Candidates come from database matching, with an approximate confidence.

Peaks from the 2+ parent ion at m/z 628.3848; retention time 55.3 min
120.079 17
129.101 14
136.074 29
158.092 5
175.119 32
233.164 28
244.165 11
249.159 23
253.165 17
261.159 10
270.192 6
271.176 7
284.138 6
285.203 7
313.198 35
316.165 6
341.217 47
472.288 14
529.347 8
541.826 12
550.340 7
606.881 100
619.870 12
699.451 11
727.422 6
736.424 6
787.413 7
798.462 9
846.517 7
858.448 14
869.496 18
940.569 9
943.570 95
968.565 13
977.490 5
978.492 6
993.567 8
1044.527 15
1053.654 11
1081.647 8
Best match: [Carbamyl]-IRPFAVAAVLR
Conf.: 0.99
Mods: carbamylation on the N-terminus | Cleavages seen: 9 of 10 | Organism: Homo sapiens | Measured neutral mass: 1254.755 Da | Order not shown by the fragments: A5-V6
Matched peaks: 120.079 (Imm-F); 129.101 (a1); 158.092 (y1-NH3); 175.119 (y1); 270.192 (y2-H2O); 271.176 (y2-NH3); 285.203 (a2); 313.198 (b2); 316.165 (internal PFA); 341.217 (internal VAAV); 472.288 (y9^2); 529.347 (y5); 541.826 (y10-NH3^2); 550.340 (y10^2); 619.870 (precursor-NH3^2); 699.451 (y7); 727.422 (b6); 798.462 (b7); 846.517 (y8); 869.496 (b8); 940.569 (a9); 943.570 (y9); 968.565 (b9); 1053.654 (a10); 1081.647 (b10)

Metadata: Origin (species): Homo sapiens. The sample: clinical group: histologically normal; time: fetal; material: testis; extract: basic reversed-phase peptide fractionation; method: basic reversed-phase fractionation, LTQ Orbitrap Elite; fraction: 03. Protease: trypsin. Fragmented by HCD.